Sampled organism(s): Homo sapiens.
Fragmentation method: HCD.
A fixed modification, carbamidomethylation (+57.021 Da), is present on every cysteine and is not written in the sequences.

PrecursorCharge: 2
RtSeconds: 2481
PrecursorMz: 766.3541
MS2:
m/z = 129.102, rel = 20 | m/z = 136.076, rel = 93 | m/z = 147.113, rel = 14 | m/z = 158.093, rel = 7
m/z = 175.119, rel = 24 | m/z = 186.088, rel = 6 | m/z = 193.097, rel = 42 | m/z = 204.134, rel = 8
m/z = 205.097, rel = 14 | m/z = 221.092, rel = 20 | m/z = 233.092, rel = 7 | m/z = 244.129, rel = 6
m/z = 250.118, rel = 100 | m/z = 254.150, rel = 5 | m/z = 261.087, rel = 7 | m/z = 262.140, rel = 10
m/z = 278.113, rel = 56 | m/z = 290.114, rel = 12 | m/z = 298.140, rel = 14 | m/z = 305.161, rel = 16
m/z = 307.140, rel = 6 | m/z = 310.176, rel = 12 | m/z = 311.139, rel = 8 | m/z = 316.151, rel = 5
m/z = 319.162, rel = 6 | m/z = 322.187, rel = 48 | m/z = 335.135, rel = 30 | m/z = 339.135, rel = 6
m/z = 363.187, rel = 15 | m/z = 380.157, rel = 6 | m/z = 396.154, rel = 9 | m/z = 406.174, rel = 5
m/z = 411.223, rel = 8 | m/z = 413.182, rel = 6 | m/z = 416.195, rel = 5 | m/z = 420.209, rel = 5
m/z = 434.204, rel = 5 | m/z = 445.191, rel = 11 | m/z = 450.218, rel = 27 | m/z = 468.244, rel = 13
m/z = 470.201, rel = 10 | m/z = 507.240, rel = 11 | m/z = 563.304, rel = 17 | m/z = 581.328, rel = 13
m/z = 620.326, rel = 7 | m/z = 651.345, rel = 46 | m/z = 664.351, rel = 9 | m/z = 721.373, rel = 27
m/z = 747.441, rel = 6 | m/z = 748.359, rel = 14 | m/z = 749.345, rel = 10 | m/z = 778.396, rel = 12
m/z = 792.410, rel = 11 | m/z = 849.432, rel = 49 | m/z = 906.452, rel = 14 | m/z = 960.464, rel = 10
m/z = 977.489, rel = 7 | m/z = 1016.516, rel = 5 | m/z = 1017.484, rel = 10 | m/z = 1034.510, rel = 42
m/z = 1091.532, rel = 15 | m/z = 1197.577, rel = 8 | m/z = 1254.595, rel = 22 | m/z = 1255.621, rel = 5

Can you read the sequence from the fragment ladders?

Taking the precursor at m/z 766.3541 with its charge of 2+, we get a neutral mass of 1530.694 Da.

y ladder, read from the C-terminal end, beginning with water plus a proton (19.018):
y2 204.134: +185.116 = a gap consistent with G + K
y3 319.162: +115.028 = D
y4 420.209: +101.047 = T
y5 507.240: +87.031 = S
y6 620.326: +113.086 = L/I
y7 721.373: +101.047 = T
y8 778.396: +57.023 = G
y9 849.432: +71.036 = A
y10 906.452: +57.020 = G
y11 1034.510: +128.058 = Q
y12 1091.532: +57.022 = G
y13 1254.595: +163.063 = Y
From the last y ion to the whole peptide (MH+): 277.11 = a gap consistent with N + Y

b series, N-terminal end first, starting from the mass of a proton (1.007):
b2 221.092: +220.085 = a gap consistent with G + Y
b3 278.113: +57.021 = G

Partial sequence: <gap 220.085>GYGQGAGTLSTD<gap 185.116>. Leu and Ile weigh the same, so both are written L.

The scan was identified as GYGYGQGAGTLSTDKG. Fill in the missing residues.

GY accounts for the 220.085 gap (calc. 220.085).
KG accounts for the 185.116 gap (calc. 185.116).
Its calculated mass is 1530.695 Da, and the precursor gives 1530.694.

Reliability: 0.99
Interpreted peaks: 136.08 immonium Y, 158.09 int. GQ-CO, 186.09 int. GQ, 193.10 a2, 204.13 y2, 221.09 b2, 244.13 int. DK, 250.12 a3, 278.11 b3, 319.16 y3, 406.17 int. GYGQ, 420.21 y4, 507.24 y5, 620.33 y6, 721.37 y7, 778.40 y8, 849.43 y9, 906.45 y10, 1017.48 y11-NH3, 1034.51 y11, 1091.53 y12, 1254.60 y13